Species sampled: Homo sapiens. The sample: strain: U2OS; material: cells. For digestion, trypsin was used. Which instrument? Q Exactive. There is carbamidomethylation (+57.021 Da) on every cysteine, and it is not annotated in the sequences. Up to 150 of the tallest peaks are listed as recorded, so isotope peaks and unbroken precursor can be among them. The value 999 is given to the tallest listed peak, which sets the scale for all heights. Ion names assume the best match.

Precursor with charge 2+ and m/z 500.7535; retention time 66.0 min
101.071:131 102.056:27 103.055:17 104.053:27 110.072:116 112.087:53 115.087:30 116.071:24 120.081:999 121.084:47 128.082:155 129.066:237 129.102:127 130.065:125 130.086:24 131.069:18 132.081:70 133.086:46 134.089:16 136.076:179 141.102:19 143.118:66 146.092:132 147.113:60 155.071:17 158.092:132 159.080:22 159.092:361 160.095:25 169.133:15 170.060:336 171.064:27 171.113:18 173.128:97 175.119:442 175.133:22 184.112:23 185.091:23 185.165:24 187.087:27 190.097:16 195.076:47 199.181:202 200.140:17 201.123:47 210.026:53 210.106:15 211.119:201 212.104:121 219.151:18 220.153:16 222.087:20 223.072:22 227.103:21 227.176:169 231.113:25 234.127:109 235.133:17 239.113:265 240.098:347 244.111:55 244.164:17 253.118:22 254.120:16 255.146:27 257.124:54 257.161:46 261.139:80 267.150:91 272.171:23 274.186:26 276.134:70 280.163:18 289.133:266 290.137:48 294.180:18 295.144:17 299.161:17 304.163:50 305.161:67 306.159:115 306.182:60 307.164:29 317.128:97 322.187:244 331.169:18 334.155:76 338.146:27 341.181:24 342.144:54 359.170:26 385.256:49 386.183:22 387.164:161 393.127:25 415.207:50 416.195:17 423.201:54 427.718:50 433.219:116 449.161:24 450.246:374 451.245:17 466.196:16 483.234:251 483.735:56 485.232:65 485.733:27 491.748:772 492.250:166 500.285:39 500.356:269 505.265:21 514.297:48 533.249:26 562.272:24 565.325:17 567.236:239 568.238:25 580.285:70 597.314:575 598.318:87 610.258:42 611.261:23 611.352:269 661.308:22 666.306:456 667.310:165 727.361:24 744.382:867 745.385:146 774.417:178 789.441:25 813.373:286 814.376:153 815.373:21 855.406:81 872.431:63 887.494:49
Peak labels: 175.119 [y(1) +R] | 322.187 [y(2) +F] | 450.246 [y(3) +Q] | 597.314 [y(4) +F] | 299.161 [y(4)++] | 744.382 [y(5) +F] | 257.124 [b(2) +QQ] | 158.092 [y(1)-NH3] | 305.161 [y(2)-NH3] | 433.219 [y(3)-NH3] | 580.285 [y(4)-NH3] | 727.361 [y(5)-NH3] | 855.406 [y(6)-NH3] | 239.113 [b(2)-H2O] | 240.098 [b(2)-NH3] | 386.183 [b(3)-H2O] | 387.164 [b(3)-NH3] | 533.249 [b(4)-H2O] | 661.308 [b(5)-H2O] | 101.071 [a(1)] | 491.748 [precursor-H2O++] | 267.150 [FF-CO internal] | 276.134 [QF internal] | 295.144 [FF internal] | 423.201 [QFF internal] | 112.087 [imm R-NH3] | 120.081 [imm F] | 121.084 [imm F M+1] | 451.245 [y(3) M+1] | 492.250 [precursor-H2O++ M+1] | 598.318 [y(4) M+1] | 745.385 [y(5) M+1]
Candidate peptides:
1. QQFFQFR, probability 0.99
Modified residues: none
Bond coverage: 5 of 6
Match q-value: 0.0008
Species: Escherichia coli
Peptide ends: one end was not made by the enzyme
Residues whose order the peaks leave open: none